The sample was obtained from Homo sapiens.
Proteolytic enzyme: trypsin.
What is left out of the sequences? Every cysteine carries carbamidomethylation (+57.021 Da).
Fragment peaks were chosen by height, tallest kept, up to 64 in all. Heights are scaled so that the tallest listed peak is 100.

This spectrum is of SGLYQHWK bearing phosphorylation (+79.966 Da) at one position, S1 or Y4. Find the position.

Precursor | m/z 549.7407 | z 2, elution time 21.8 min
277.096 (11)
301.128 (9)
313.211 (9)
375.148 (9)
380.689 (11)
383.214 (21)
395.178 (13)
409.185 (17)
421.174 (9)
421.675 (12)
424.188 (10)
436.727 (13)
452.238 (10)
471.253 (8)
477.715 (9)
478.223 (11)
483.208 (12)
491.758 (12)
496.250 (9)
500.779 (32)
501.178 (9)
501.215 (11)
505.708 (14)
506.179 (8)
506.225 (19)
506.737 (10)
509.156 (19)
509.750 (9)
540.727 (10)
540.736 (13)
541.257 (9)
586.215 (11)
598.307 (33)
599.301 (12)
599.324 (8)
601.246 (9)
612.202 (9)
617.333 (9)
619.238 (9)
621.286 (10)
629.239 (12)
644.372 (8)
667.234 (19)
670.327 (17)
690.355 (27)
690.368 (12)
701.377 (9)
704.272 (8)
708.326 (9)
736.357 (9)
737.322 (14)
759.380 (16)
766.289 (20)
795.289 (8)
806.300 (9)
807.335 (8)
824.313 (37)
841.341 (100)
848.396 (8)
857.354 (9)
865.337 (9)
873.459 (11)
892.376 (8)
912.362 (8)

Agreement with y_5^2+ at 421.174, y_7^2+ at 506.225 and y_5 at 841.341 is found for Y4 but not for S1. The peptide is SGLY(ph)QHWK; the site is Y4.

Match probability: 99%
Peak identities:
| m/z | ion |
|---|---|
| 421.17 | y_5^2+ |
| 452.24 | y_3-H2O |
| 477.72 | y_6^2+ |
| 501.18 | b_4 |
| 506.23 | y_7^2+ |
| 509.16 | int Y(ph)QH |
| 540.74 | precursor-H2O^2+ |
| 598.31 | y_4 |
| 612.20 | b_5-NH3 |
| 629.24 | b_5 |
| 766.29 | b_6 |
| 824.31 | y_5-NH3 |
| 841.34 | y_5 |